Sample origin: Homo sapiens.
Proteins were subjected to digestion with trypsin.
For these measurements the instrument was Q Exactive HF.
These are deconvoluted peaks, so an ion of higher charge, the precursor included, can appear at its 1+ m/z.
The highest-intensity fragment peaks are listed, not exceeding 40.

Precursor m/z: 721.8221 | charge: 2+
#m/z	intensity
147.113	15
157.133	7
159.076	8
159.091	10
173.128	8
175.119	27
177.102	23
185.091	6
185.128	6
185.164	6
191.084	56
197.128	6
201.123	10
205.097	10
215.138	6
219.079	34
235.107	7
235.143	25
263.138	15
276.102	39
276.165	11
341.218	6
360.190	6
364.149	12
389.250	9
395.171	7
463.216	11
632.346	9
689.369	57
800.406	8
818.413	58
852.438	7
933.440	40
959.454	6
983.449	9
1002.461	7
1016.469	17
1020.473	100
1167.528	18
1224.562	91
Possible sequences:
1. SMGFSDEGGWLTR [99%]
Monoisotopic mass: 1441.6296 Da
Mass error: +0.0 ppm
Matched intensity: 77%
From protein: Sequestosome-1 (SQSTM1, Q13501)
Cleavage: one end was not made by the enzyme
Stretches of unproven order: S1-M2, G9-W10
Interpreted peaks: 1020.473 is y9, 1224.562 is y11, 818.413 is y7, 689.369 is y6, 191.084 is a2, 933.440 is y8, 276.102 is b3, 219.079 is b2, 175.119 is y1, 177.102 is GF-CO internal, 1167.528 is y10, 276.165 is y2, 205.097 is GF internal, 159.091 is imm. W, 632.346 is y5, 389.250 is y3, 800.406 is y7-H2O, 1002.461 is y9-H2O, 235.107 is FS internal, 197.128 is LT-H2O internal, 215.138 is LT internal